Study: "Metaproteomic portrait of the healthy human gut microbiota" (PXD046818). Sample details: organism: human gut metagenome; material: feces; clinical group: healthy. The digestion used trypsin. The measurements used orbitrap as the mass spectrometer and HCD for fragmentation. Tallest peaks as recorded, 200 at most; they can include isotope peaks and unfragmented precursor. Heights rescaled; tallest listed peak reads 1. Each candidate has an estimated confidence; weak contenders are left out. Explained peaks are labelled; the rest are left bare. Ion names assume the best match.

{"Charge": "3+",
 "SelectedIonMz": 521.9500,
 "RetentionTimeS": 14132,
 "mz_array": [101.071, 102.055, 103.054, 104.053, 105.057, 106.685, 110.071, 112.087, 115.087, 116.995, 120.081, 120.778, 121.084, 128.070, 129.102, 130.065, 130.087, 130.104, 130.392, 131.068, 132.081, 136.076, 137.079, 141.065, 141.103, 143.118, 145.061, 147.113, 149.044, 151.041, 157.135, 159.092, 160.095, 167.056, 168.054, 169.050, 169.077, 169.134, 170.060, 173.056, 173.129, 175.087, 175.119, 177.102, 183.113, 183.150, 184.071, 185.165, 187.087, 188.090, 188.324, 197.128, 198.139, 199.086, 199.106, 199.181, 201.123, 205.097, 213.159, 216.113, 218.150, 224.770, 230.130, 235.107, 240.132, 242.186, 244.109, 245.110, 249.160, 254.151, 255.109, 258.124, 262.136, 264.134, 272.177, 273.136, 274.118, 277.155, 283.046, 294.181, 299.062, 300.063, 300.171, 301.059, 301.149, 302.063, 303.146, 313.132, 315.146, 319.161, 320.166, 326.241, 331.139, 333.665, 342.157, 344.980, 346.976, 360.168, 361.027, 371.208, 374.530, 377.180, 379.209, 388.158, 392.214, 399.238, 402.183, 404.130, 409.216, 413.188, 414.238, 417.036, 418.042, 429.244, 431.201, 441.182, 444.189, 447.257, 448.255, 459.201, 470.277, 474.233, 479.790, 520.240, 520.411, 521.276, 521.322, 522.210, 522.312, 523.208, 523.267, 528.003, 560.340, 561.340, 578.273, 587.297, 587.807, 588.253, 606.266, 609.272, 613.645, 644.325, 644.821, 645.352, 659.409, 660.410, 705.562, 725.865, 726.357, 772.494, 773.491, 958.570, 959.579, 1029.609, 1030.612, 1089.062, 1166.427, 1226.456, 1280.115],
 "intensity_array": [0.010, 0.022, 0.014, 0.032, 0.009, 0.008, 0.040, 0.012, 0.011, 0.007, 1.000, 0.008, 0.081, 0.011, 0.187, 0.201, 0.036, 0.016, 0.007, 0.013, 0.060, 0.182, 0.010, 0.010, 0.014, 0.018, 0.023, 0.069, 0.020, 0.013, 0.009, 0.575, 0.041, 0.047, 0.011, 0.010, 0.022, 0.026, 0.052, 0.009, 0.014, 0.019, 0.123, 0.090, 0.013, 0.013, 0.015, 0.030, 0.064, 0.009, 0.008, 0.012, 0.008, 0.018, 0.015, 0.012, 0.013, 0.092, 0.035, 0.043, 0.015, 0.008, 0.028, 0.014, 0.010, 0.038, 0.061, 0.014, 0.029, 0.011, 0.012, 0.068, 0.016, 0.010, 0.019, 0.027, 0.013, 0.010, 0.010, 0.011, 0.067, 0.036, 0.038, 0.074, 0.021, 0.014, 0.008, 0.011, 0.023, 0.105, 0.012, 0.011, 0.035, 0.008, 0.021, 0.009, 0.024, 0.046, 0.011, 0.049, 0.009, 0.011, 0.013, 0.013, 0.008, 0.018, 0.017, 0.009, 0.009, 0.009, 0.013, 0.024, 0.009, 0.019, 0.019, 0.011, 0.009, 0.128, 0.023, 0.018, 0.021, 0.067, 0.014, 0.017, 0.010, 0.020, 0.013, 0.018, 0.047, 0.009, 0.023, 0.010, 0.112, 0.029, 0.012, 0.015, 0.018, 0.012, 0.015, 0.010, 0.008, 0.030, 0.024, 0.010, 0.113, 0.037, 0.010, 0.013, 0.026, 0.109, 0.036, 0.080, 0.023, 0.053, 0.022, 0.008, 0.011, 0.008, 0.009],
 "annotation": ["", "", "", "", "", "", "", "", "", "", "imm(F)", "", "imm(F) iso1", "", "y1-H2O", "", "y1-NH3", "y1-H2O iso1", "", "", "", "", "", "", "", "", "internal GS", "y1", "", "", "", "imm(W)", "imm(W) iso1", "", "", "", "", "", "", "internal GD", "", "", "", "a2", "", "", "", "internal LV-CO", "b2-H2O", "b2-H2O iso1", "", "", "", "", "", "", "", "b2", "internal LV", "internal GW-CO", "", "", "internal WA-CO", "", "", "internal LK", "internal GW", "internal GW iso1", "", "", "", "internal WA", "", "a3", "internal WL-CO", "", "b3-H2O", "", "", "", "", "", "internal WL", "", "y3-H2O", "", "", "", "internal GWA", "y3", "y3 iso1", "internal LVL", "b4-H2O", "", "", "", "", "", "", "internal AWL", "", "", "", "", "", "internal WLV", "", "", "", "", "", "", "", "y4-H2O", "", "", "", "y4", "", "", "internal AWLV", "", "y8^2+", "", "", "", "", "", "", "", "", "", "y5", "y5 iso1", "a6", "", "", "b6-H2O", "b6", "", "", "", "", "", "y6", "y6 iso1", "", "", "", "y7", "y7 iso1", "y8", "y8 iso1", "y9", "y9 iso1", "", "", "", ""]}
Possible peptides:
#1 FGSGWAWLVLKGDK	0.99
Modifications: none
Monoisotopic mass: 1562.8245 Da
Intensity explained: 62%
Order not shown by the fragments: F1-G2, S3-W5, G12-D13